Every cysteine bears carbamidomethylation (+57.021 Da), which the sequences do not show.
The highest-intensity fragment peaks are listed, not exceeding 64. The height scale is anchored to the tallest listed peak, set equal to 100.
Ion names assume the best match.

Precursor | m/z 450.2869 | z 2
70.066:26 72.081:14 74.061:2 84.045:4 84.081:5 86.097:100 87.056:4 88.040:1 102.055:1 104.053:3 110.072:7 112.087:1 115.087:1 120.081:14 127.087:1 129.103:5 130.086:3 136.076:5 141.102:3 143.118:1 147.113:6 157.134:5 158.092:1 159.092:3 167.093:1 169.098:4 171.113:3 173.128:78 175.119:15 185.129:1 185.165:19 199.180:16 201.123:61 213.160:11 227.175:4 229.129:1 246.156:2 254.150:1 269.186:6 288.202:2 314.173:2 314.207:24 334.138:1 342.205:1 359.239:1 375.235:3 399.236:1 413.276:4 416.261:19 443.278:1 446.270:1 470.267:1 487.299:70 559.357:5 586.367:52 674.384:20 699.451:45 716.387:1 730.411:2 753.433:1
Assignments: y1+ +R (175.119), y2+ +A (246.156), y3+ +L (359.239), y4+ +G (416.261), y5+ +A (487.299), y6+ +V (586.367), y7+ +I (699.451), b2+ +SL (201.123), b3+ +I (314.207), b4+ +V (413.276), y1-NH3+ (158.092), y2-NH3+ (229.129), y4-NH3+ (399.236), y5-NH3+ (470.267), a2+ (173.128), int(VA-CO) (143.118), int(LA-CO) (157.134), int(VA) (171.113), int(LA) (185.129), int(IV-CO) (185.165), int(IV) (213.160), imm V (72.081), imm L/I (86.097), imm R-NH3 (112.087)
First choice: SLIVAGLAR (0.50); SLLVAGLAR (0.50)
These differ only by I and L, which have the same mass.
Measured neutral mass: 898.559 Da
Probable co-eluting peptide: LIDIASIR (2+), giving b2+ (227.175), y2+ (288.202), b3+ (342.205), y3+ (375.235), y4+ (446.270), y5+ (559.357), y6+ (674.384)

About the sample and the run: Material from Methylocystis hydrogenophila was analysed. Sample details: strain: SC2; material: cells. Proteolytic enzyme: trypsin. Instrument of acquisition: Q Exactive.